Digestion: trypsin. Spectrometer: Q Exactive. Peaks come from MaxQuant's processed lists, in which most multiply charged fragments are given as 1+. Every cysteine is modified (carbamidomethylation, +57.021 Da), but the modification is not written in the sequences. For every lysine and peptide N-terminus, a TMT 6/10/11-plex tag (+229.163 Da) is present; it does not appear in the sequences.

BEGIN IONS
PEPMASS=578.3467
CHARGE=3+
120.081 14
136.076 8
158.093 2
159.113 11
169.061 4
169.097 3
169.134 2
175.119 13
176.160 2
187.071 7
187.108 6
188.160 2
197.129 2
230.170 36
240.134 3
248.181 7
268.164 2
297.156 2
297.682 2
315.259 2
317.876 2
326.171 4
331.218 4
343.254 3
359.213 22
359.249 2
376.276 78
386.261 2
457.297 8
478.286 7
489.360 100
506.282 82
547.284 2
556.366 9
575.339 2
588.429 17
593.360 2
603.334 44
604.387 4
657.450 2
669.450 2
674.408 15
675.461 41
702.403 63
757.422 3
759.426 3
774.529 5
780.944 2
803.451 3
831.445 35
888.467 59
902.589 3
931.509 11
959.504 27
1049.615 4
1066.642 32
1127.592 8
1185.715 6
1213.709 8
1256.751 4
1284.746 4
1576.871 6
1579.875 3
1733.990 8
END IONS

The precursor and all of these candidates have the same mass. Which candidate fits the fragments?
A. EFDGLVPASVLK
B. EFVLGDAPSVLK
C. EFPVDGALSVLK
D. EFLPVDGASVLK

C; EFPVDGALSVLK. The counts of b and y ions that match are 6 for A, 6 for B, 8 for C and 6 for D.

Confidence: 95%
Peaks accounted for: {"y2": 489.360, "b2": 506.282, "y1": 376.276, "b4": 702.403, "b3": 603.334, "y4": 675.461, "intact tag": 230.170, "b1": 359.213, "y3": 588.429, "a4": 674.408, "immonium F": 120.081, "internal SV-CO": 159.113, "b9-H2O": 1127.592, "a2": 478.286, "internal SV": 187.108, "a1": 331.218, "internal SV-H2O": 169.097, "a3": 575.339, "y1-NH3": 359.249, "internal PV": 197.129, "internal PV-CO": 169.134, "y5-NH3^2+": 386.261, "y4-H2O": 657.450}